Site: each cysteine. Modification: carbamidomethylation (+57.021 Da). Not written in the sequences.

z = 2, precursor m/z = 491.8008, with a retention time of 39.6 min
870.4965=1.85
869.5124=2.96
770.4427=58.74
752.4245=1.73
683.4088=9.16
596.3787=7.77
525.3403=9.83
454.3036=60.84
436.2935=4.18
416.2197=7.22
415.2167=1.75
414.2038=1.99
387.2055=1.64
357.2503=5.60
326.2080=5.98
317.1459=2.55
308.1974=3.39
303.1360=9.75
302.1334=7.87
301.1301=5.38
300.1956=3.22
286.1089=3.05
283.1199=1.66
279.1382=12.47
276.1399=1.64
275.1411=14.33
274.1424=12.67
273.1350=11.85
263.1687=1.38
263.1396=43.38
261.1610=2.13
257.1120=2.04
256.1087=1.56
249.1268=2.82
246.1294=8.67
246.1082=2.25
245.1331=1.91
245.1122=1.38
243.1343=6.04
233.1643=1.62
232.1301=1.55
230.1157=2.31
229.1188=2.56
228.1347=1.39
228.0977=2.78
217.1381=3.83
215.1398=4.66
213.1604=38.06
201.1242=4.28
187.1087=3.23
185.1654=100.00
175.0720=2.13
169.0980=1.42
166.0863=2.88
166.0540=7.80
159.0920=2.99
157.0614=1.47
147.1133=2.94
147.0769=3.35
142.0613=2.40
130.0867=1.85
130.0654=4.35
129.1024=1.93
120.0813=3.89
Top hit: LVSSAAPPLK - 0.99
Mods: none
Molecular formula: C45H79N11O13
Theoretical neutral mass: 981.5859 Da
Error: +1.2 ppm
Share of listed intensity explained: 63%
Cleavages seen: 8 of 9
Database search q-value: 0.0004
Source protein: dynamin GTPase (AXG93_1838s1110, A0A176WGT2)
Residues: 131-140
Taxon: Marchantia polymorpha
Measured neutral mass: 981.587 Da
Labelled peaks: 147.1133 -> y1 | 357.2503 -> y3 | 454.3036 -> y4 | 525.3403 -> y5 | 596.3787 -> y6 | 683.4088 -> y7 | 770.4427 -> y8 | 869.5124 -> y9 | 213.1604 -> b2 | 300.1956 -> b3 | 129.1024 -> y1-H2O | 130.0867 -> y1-NH3 | 436.2935 -> y4-H2O | 185.1654 -> a2 | 147.0769 -> int SS-CO | 157.0614 -> int SS-H2O | 169.0980 -> int AP | 175.0720 -> int SS | 187.1087 -> int VS | 228.0977 -> int SSA-H2O | 230.1157 -> int SAA | 246.1082 -> int SSA | 274.1424 -> int VSS | 308.1974 -> int PPL | 317.1459 -> int SSAA

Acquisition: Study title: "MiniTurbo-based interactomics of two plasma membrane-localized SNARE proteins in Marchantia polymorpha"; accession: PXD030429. The sample derives from Marchantia polymorpha. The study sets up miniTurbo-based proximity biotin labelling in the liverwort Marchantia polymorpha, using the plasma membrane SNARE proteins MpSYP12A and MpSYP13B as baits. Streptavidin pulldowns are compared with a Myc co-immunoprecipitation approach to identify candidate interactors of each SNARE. Enzymatic digestion was performed using trypsin. Recorded with HCD fragmentation (instrument: Q Exactive).